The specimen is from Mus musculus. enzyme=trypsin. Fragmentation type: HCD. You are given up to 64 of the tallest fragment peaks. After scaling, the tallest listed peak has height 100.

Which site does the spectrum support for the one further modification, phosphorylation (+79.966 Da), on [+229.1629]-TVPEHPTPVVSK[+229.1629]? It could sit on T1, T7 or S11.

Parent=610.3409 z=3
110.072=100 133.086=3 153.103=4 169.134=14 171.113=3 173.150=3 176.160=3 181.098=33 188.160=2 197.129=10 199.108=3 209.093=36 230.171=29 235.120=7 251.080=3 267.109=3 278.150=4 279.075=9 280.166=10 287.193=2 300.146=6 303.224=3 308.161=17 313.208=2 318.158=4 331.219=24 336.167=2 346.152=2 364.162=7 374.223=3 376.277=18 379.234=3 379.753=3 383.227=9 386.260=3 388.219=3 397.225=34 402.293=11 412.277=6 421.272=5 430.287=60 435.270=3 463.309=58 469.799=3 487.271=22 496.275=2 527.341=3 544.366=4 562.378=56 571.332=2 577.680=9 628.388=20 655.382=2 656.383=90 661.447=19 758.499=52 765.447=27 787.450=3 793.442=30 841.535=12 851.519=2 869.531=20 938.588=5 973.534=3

Result: site T7, [+229.1629]-TVPEHPT[+79.9663]PVVSK[+229.1629]. The fragment evidence, y2 at 463.309, y3 at 562.378 and y5 at 758.499, agrees with T7 but not with S11. Judged by b5++ at 397.225, b2 at 430.287 and b4 at 656.383, the fit is to T7 and not to T1.

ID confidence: 0.99
Explained peaks:
| m/z | ion |
|---|---|
| 110.072 | imm. H |
| 169.134 | internal VP-CO |
| 197.129 | internal VP |
| 230.171 | intact tag |
| 235.120 | internal HP |
| 251.080 | internal PT[+79.9663]-CO |
| 267.109 | internal EH |
| 279.075 | internal PT[+79.9663] |
| 303.224 | a1 |
| 331.219 | b1 |
| 346.152 | internal PEH-H2O |
| 364.162 | internal PEH |
| 376.277 | y1 |
| 379.753 | y5++ |
| 383.227 | internal PVVS |
| 388.219 | b5-H2O++ |
| 397.225 | b5++ |
| 402.293 | a2 |
| 412.277 | b2-H2O |
| 421.272 | y6-H3PO4++ |
| 430.287 | b2 |
| 463.309 | y2 |
| 469.799 | y7-H3PO4++ |
| 487.271 | b7-H3PO4++ |
| 527.341 | b3 |
| 544.366 | y3-H2O |
| 562.378 | y3 |
| 577.680 | precursor-H3PO4+++ |
| 628.388 | a4 |
| 656.383 | b4 |
| 661.447 | y4 |
| 758.499 | y5 |
| 765.447 | a5 |
| 793.442 | b5 |
| 841.535 | y6-H3PO4 |
| 938.588 | y7-H3PO4 |
| 973.534 | b7-H3PO4 |